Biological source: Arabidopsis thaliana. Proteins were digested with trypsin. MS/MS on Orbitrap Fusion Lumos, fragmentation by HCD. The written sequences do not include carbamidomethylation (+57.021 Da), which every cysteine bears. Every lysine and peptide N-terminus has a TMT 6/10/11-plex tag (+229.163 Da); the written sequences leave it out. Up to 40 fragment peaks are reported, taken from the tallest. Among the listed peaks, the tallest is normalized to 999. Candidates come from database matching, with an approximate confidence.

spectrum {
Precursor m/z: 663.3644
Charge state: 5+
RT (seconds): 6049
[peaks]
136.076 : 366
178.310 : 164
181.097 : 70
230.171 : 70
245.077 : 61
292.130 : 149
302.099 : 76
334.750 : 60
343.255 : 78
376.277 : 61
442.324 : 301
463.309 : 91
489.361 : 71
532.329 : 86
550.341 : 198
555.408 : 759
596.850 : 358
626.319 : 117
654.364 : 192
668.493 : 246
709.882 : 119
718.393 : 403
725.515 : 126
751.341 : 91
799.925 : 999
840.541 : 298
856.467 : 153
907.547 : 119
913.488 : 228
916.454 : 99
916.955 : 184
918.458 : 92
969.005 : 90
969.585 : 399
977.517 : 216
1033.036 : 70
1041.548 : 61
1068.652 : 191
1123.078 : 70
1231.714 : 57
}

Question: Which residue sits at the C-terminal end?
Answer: K, that is, lysine.

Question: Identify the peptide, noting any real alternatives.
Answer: LVLLGDEVYQQNIYQDERPFISSK (almost certain)

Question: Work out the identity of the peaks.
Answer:
Imm-Y	136.08
cleaved tag	230.17
DE internal	245.08
YQ internal	292.13
GDE internal	302.10
b1	343.26
y1	376.28
b2	442.32
y2	463.31
y7++	532.33
y3	550.34
b3	555.41
y8++	596.85
y9++	654.36
b4	668.49
y10-NH3++	709.88
y10++	718.39
b5	725.52
y11++	799.93
b6	840.54
y12++	856.47
y6	907.55
y13++	913.49
y14-NH3++	969.01
b7	969.59
y14++	977.52
y15-NH3++	1033.04
y15++	1041.55
b8	1068.65
y16++	1123.08
b9	1231.71

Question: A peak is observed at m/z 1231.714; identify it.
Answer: The signal at m/z 1231.714 is annotated b9: the first 9 residues (LVLLGDEVY), charge 1+.